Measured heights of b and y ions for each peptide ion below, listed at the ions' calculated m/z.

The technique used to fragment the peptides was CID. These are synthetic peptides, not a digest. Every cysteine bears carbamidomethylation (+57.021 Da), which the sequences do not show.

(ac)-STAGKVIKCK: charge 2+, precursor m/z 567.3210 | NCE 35
231.098	60	b2
244.129	80	b5²⁺
302.135	170	b3
307.143	639	y2
324.199	20	y5²⁺
359.156	180	b4
388.247	60	y6²⁺
414.253	50	b8²⁺
416.757	380	y7²⁺
435.238	320	y3
452.276	280	y8²⁺
487.251	90	b5
494.268	380	b9²⁺
502.800	999	y9²⁺
548.323	440	y4
586.320	450	b6
647.391	539	y5
699.404	410	b7
775.486	160	y6
827.499	290	b8
832.507	549	y7
903.544	130	y8
987.529	180	b9
1004.592	30	y9

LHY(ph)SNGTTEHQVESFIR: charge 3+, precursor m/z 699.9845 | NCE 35
218.139	20	y3²⁺
251.150	180	b2
261.655	10	y4²⁺
288.203	30	y2
326.177	40	y5²⁺
375.711	20	y6²⁺
427.166	10	b7²⁺
435.271	20	y3
439.740	30	y7²⁺
494.180	110	b3
508.270	180	y8²⁺
522.303	140	y4
542.211	30	b9²⁺
572.791	60	y9²⁺
581.212	30	b4
610.740	150	b10²⁺
623.315	70	y10²⁺
651.346	250	y5
673.839	280	y11²⁺
674.770	360	b11²⁺
724.304	90	b12²⁺
750.414	310	y6
752.276	40	b6
759.371	70	y13²⁺
788.825	100	b13²⁺
802.887	190	y14²⁺
832.341	40	b14²⁺
853.324	40	b7
878.473	290	y7
905.875	100	b15²⁺
924.402	999	y15²⁺
954.372	30	b8
962.417	90	b16²⁺
992.931	30	y16²⁺
1015.532	70	y8
1083.414	70	b9
1144.575	20	y9
1220.473	20	b10
1245.622	20	y10

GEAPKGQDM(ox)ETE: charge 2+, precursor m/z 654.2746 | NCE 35
187.071	10	b2
249.108	100	y2
258.108	80	b3
378.151	30	y3
465.703	30	b9²⁺
483.256	40	b5
525.186	60	y4
525.724	999	y9²⁺
530.224	80	b10²⁺
540.278	40	b6
561.243	699	y10²⁺
580.748	859	b11²⁺
625.764	20	y11²⁺
640.213	80	y5
668.336	110	b7
768.272	20	y6
783.363	110	b8
825.293	120	y7
930.399	130	b9
953.388	20	y8
1050.441	270	y9
1059.441	290	b10
1121.478	50	y10
1160.489	60	b11

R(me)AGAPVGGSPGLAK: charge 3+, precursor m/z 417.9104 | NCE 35
218.150	20	y2
234.140	999	b5²⁺
243.158	70	y5²⁺
283.674	549	b6²⁺
286.674	30	y6²⁺
312.185	539	b7²⁺
315.184	60	y7²⁺
340.696	170	b8²⁺
343.695	340	y8²⁺
370.220	559	b4
384.212	240	b9²⁺
388.255	20	y4
432.738	40	b10²⁺
441.756	70	y10²⁺
467.272	160	b5
485.308	230	y5
517.791	50	b12²⁺
553.309	40	b13²⁺
566.341	460	b6
572.340	80	y6
623.362	60	b7
629.362	250	y7
680.384	20	b8
686.383	809	y8
767.416	30	b9
785.452	40	y9

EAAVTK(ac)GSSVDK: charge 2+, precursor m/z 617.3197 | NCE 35
201.087	30	b2
262.140	100	y2
272.124	100	b3
361.208	50	y3
371.193	90	b4
381.703	10	y7²⁺
432.227	120	y8²⁺
437.219	10	b9²⁺
448.240	140	y4
472.240	40	b5
481.761	80	y9²⁺
486.753	20	b10²⁺
517.280	150	y10²⁺
535.272	80	y5
544.267	20	b11²⁺
552.798	100	y11²⁺
592.294	529	y6
642.346	100	b6
699.367	20	b7
762.399	250	y7
786.399	30	b8
863.447	999	y8
873.431	30	b9
962.515	120	y9
972.500	30	b10
1033.552	60	y10
1087.527	80	b11
1104.589	30	y11

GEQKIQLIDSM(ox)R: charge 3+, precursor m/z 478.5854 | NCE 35
187.071	90	b2
262.610	20	y4²⁺
278.658	90	b5²⁺
315.130	30	b3
319.152	80	y5²⁺
322.154	10	y2
342.687	90	b6²⁺
375.694	50	y6²⁺
399.229	210	b7²⁺
409.186	100	y3
439.724	30	y7²⁺
443.225	40	b4
455.771	230	b8²⁺
496.266	20	y8²⁺
513.285	50	b9²⁺
524.213	579	y4
556.309	40	b5
556.801	20	b10²⁺
560.313	160	y9²⁺
624.342	999	y10²⁺
630.319	20	b11²⁺
637.297	230	y5
684.367	70	b6
750.381	80	y6
797.452	190	b7

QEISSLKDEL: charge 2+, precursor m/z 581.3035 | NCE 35
258.108	100	b2
261.145	50	y2
352.695	30	y6²⁺
371.193	130	b3
376.171	60	y3
393.721	10	b7²⁺
451.235	40	b8²⁺
452.753	100	y8²⁺
458.225	130	b4
504.266	390	y4
515.756	999	b9²⁺
517.274	40	y9²⁺
545.257	60	b5
617.350	190	y5
658.341	50	b6
704.383	290	y6
786.436	30	b7
791.415	500	y7
901.463	90	b8
904.499	230	y8
1030.505	60	b9

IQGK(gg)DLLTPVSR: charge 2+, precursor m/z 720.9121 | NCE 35
242.150	50	b2
262.151	40	y2
299.171	20	b3
361.219	10	y3
441.756	20	b7²⁺
458.272	999	y4
492.280	10	b8²⁺
541.309	100	b4
559.320	639	y5
571.830	30	y9²⁺
600.341	240	y10²⁺
656.336	150	b5
664.370	200	y11²⁺
672.404	260	y6
769.420	120	b6
785.488	200	y7
882.504	330	b7
900.515	330	y8
983.552	450	b8
1142.653	40	y9
1179.673	40	b10
1199.674	330	y10
1266.705	20	b11

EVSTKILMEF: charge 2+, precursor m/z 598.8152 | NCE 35
229.118	60	b2
295.129	190	y2
316.150	10	b3
386.234	20	b7²⁺
390.720	10	y6²⁺
417.198	20	b4
426.169	310	y3
441.244	40	y7²⁺
451.754	110	b8²⁺
484.760	100	y8²⁺
516.276	999	b9²⁺
534.294	100	y9²⁺
539.253	100	y4
545.293	60	b5
652.337	110	y5
658.377	50	b6
771.461	210	b7
780.432	80	y6
881.480	40	y7
902.502	220	b8
968.512	260	y8
1031.544	250	b9

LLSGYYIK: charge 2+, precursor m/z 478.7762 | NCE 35
227.175	290	b2
314.207	40	b3
365.692	20	y6²⁺
371.229	10	b4
422.234	40	y7²⁺
423.260	20	y3
586.324	10	y4
643.345	40	y5
730.377	999	y6
810.440	20	b7
843.461	30	y7

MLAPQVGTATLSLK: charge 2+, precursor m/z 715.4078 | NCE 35
245.132	30	b2
316.169	100	b3
541.280	30	b5
557.827	999	y11²⁺
561.361	20	y5
593.346	340	y12²⁺
632.398	30	y6
640.349	170	b6
649.888	30	y13²⁺
697.370	100	b7
733.445	30	y7
790.467	250	y8
869.455	10	b9
889.535	90	y9
1083.587	30	b11
1114.647	380	y11
1170.619	10	b12
1185.684	90	y12